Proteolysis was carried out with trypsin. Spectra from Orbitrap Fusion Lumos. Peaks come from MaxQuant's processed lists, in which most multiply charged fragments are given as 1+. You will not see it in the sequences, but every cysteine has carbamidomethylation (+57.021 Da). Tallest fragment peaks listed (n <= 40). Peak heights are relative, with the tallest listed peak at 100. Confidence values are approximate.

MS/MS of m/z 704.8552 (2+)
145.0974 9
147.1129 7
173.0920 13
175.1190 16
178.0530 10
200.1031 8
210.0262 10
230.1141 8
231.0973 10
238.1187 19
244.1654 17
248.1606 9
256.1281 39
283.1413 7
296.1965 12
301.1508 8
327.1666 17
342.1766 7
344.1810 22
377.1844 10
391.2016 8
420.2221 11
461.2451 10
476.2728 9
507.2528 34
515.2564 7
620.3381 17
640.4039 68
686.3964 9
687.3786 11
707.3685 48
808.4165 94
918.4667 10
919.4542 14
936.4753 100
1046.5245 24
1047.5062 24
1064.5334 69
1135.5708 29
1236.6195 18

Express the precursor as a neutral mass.
1407.696 Da. Working: subtract the proton mass 1.00728 from the m/z, then multiply by 2.

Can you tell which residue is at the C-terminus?
Arginine, symbol R.

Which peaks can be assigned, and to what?
175.1190: y1 +R, 420.2221: y4 +SGT, 507.2528: y5 +S, 620.3381: y6 +L, 707.3685: y7 +S, 808.4165: y8 +T, 936.4753: y9 +Q, 1064.5334: y10 +Q, 1135.5708: y11 +A, 1236.6195: y12 +T, 173.0920: b2 +AT, 918.4667: y9-H2O, 919.4542: y9-NH3, 1046.5245: y10-H2O, 1047.5062: y10-NH3, 256.1281: b3-H2O, 327.1666: b4-H2O, 145.0974: a2, 200.1031: AQ internal, 230.1141: QT internal, 283.1413: TAQ-H2O internal, 301.1508: TAQ internal

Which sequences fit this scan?
ATTAQQTSLSSGTR - 99%

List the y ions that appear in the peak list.
y1, y4, y5, y6, y7, y8, y9, y10, y11 and y12.

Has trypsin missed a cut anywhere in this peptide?
None present.